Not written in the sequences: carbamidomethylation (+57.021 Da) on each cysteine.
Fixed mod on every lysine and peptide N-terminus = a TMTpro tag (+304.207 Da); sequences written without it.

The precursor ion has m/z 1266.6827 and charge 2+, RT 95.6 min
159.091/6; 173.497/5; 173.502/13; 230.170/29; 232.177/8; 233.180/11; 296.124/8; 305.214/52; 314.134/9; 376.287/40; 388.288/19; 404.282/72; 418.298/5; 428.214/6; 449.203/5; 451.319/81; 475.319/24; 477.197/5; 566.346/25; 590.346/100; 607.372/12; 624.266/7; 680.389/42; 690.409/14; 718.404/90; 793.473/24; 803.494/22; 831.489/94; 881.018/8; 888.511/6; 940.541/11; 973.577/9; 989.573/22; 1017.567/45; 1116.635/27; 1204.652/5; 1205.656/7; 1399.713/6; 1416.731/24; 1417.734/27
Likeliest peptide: VADQLWVPDTYFLNDK
Est. probability: 0.99
Not ruled out: none in contention
Intensity explained: 87%
Measured neutral mass: 2531.351 Da
What each peak is: 159.09 = imm. W | 296.12 = int(PDT-H2O) | 305.21 = whole tag | 314.13 = int(PDT) | 376.29 = a1 | 404.28 = b1 | 428.21 = int(ADQL) | 451.32 = y1 | 475.32 = b2 | 477.20 = int(PDTY) | 566.35 = y2 | 590.35 = b3 | 624.27 = int(PDTYF) | 680.39 = y3 | 690.41 = a4 | 718.40 = b4 | 793.47 = y4 | 803.49 = a5 | 831.49 = b5 | 940.54 = y5 | 989.57 = a6 | 1017.57 = b6 | 1116.64 = b7 | 1204.65 = y7 | 1205.66 = y7 13C | 1399.71 = y9-NH3 | 1416.73 = y9 | 1417.73 = y9 13C

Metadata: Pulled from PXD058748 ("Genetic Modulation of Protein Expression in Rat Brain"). organism=Rattus norvegicus. Conditions of this sample: material: whole brain. Digestion protease: trypsin. MS2 spectra: HCD, acquired on Orbitrap Fusion.